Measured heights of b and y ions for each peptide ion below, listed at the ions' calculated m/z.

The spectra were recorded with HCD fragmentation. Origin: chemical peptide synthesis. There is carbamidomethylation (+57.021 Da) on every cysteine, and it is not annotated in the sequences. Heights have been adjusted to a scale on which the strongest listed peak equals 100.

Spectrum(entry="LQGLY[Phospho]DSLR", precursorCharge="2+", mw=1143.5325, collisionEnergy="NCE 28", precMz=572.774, peakList=[(175.119, 6, "y1"), (242.150, 24, "b2"), (288.203, 1, "y2"), (299.171, 7, "b3"), (375.235, 10, "y3"), (423.691, 4, "y6^2"), (452.202, 3, "y7^2"), (490.262, 6, "y4"), (516.232, 9, "y8^2"), (733.292, 16, "y5"), (846.376, 6, "y6"), (903.397, 100, "y7")])

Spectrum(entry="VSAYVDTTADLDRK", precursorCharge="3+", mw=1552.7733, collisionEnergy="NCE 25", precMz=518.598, peakList=[(147.113, 2, "y1"), (152.111, 1, "y2^2"), (187.108, 29, "b2"), (258.145, 3, "b3"), (303.214, 8, "y2"), (359.198, 1, "y6^2"), (409.722, 2, "y7^2"), (418.241, 2, "y3"), (421.208, 5, "b4"), (460.246, 5, "y8^2"), (517.759, 13, "y9^2"), (531.325, 7, "y4"), (567.293, 30, "y10^2"), (646.352, 7, "y5"), (648.825, 42, "y11^2"), (684.344, 86, "y12^2"), (717.389, 8, "y6"), (727.860, 100, "y13^2"), (818.437, 6, "y7"), (919.484, 6, "y8"), (1034.511, 13, "y9"), (1133.580, 5, "y10")])

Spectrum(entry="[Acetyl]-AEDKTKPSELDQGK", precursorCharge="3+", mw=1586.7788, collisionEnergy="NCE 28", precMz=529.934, peakList=[(147.113, 18, "y1"), (204.134, 23, "y2"), (243.098, 17, "b2"), (280.656, 2, "y5^2"), (332.193, 87, "y3"), (345.177, 5, "y6^2"), (358.124, 6, "b3"), (406.711, 13, "b7^2"), (437.219, 100, "y8^2"), (447.220, 20, "y4"), (501.267, 12, "y9^2"), (514.748, 7, "b9^2"), (551.791, 21, "y10^2"), (560.304, 29, "y5"), (571.290, 4, "b10^2"), (587.267, 19, "b5"), (615.838, 34, "y11^2"), (628.804, 79, "b11^2"), (673.352, 51, "y12^2"), (689.346, 19, "y6"), (692.833, 4, "b12^2"), (715.362, 19, "b6"), (721.344, 6, "b13^2"), (737.873, 42, "y13^2"), (776.378, 29, "y7"), (873.431, 47, "y8"), (1001.526, 3, "y9"), (1028.490, 2, "b9"), (1102.574, 3, "y10")])

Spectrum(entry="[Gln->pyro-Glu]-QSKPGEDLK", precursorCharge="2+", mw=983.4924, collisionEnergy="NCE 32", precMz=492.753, peakList=[(147.113, 44, "y1"), (199.071, 1, "b2"), (260.197, 100, "y2"), (327.166, 11, "b3"), (329.674, 6, "y6^2"), (375.224, 10, "y3"), (393.721, 6, "y7^2"), (424.219, 5, "b4"), (481.241, 2, "b5"), (504.266, 2, "y4"), (561.288, 15, "y5"), (610.283, 5, "b6"), (658.341, 87, "y6"), (725.310, 61, "b7"), (838.394, 6, "b8")])

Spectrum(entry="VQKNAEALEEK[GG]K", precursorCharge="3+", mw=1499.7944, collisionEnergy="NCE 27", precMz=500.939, peakList=[(147.113, 7, "y1"), (228.134, 18, "b2"), (324.172, 3, "y4^2"), (335.680, 13, "b6^2"), (371.198, 24, "b7^2"), (380.714, 17, "y5^2"), (389.251, 22, "y2"), (416.232, 8, "y6^2"), (427.740, 9, "b8^2"), (492.261, 5, "b9^2"), (518.293, 36, "y3"), (541.309, 7, "b5"), (637.341, 56, "y10^2"), (647.336, 100, "y4"), (670.352, 15, "b6"), (701.370, 28, "y11^2"), (741.389, 50, "b7"), (760.420, 37, "y5"), (831.457, 31, "y6"), (854.473, 6, "b8"), (1145.580, 3, "y9")])

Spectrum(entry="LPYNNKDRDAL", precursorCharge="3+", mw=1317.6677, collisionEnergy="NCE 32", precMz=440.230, peakList=[(132.102, 9, "y1"), (203.139, 3, "y2"), (211.144, 3, "b2"), (359.198, 2, "y6^2"), (416.220, 6, "y7^2"), (473.241, 24, "y8^2"), (474.267, 16, "y4"), (554.773, 64, "y9^2"), (589.294, 30, "y5"), (594.294, 6, "b10^2"), (603.299, 100, "y10^2"), (717.389, 16, "y6"), (831.432, 24, "y7"), (945.475, 45, "y8"), (1108.538, 20, "y9")])

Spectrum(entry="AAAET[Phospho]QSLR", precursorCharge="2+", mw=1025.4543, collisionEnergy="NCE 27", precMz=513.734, peakList=[(143.081, 56, "b2"), (175.119, 17, "y1"), (214.119, 27, "b3"), (288.203, 8, "y2"), (343.161, 12, "b4"), (375.235, 34, "y3"), (407.179, 10, "y6^2"), (442.697, 100, "y7^2"), (478.216, 36, "y8^2"), (503.294, 24, "y4"), (684.308, 25, "y5"), (739.266, 1, "b7"), (813.350, 31, "y6"), (884.387, 69, "y7"), (955.424, 4, "y8")])

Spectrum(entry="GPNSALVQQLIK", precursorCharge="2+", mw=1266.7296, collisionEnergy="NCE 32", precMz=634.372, peakList=[(147.113, 42, "y1"), (155.081, 40, "b2"), (260.197, 29, "y2"), (269.124, 28, "b3"), (356.156, 22, "b4"), (373.281, 22, "y3"), (427.194, 20, "b5"), (501.340, 27, "y4"), (540.278, 13, "b6"), (605.861, 11, "y11^2"), (629.398, 55, "y5"), (639.346, 8, "b7"), (728.466, 86, "y6"), (767.405, 3, "b8"), (841.551, 100, "y7"), (895.463, 4, "b9"), (912.588, 52, "y8"), (999.620, 43, "y9"), (1008.547, 3, "b10"), (1113.663, 30, "y10"), (1121.631, 1, "b11")])

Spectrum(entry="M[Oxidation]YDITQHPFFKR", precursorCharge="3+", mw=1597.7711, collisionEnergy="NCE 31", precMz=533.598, peakList=[(175.119, 23, "y1"), (299.179, 2, "y4^2"), (303.214, 3, "y2"), (311.106, 12, "b2"), (347.705, 49, "y5^2"), (416.235, 17, "y6^2"), (426.133, 12, "b3"), (450.282, 12, "y3"), (480.264, 5, "y7^2"), (530.788, 36, "y8^2"), (539.217, 4, "b4"), (587.330, 26, "y9^2"), (597.351, 14, "y4"), (640.265, 1, "b5"), (644.844, 52, "y10^2"), (694.404, 100, "y5"), (726.375, 17, "y11^2"), (768.323, 2, "b6"), (831.462, 17, "y6"), (959.521, 4, "y7"), (1060.569, 4, "y8")])

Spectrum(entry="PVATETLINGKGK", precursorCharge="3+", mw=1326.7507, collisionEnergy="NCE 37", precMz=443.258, peakList=[(147.113, 86, "y1"), (197.128, 69, "b2"), (204.134, 56, "y2"), (268.166, 52, "b3"), (332.229, 16, "y3"), (369.213, 39, "b4"), (389.251, 51, "y4"), (498.256, 44, "b5"), (503.294, 100, "y5"), (616.378, 61, "y6"), (729.462, 11, "y7"), (830.509, 16, "y8")])

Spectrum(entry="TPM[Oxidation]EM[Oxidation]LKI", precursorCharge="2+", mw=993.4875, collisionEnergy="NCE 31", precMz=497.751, peakList=[(132.102, 12, "y1"), (199.108, 12, "b2"), (260.197, 19, "y2"), (346.143, 2, "b3"), (373.281, 3, "y3"), (398.701, 5, "y6^2"), (432.204, 3, "b7^2"), (447.227, 100, "y7^2"), (475.186, 7, "b4"), (520.316, 5, "y4"), (622.221, 16, "b5"), (649.359, 11, "y5"), (735.305, 14, "b6"), (796.394, 21, "y6"), (863.400, 2, "b7"), (893.447, 9, "y7")])

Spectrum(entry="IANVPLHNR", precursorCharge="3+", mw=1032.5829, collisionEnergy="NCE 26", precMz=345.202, peakList=[(175.119, 4, "y1"), (185.128, 6, "b2"), (213.614, 3, "y3^2"), (289.162, 4, "y2"), (299.171, 1, "b3"), (318.682, 45, "y5^2"), (368.217, 7, "y6^2"), (425.238, 3, "y7^2"), (426.221, 13, "y3"), (460.757, 15, "y8^2"), (539.305, 9, "y4"), (636.358, 100, "y5"), (735.426, 4, "y6")])